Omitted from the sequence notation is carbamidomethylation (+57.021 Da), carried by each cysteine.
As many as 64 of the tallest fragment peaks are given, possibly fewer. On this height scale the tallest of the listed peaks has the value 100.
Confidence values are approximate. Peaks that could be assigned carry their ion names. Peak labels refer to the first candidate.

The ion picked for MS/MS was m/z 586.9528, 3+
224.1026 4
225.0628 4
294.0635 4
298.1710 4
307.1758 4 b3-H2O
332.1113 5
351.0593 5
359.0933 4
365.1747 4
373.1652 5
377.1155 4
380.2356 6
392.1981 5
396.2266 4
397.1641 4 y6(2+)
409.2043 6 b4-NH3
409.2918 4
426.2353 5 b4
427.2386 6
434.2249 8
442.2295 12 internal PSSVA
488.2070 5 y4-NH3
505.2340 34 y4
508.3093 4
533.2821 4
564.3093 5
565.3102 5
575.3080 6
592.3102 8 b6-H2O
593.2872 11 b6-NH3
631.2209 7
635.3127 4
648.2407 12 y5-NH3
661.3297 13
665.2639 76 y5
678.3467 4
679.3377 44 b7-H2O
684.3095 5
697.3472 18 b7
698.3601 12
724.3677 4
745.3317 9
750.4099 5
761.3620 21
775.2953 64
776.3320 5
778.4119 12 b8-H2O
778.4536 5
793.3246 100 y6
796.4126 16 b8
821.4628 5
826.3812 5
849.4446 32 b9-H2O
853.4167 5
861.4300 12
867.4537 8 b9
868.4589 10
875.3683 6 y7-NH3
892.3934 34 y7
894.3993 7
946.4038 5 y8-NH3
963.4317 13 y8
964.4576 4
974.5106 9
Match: QPVTPSSVAVQCSENR, probability 0.90
Elemental formula: C71H119N23O27S; Explained intensity: 59%; Backbone bonds with an ion: 7 of 15; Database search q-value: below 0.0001

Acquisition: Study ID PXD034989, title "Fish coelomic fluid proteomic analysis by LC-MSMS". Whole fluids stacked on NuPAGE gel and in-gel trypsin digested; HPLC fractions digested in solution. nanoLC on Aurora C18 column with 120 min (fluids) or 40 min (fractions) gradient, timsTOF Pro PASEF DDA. The proteins underwent trypsin digestion. Spectrometer: timsTOF Pro.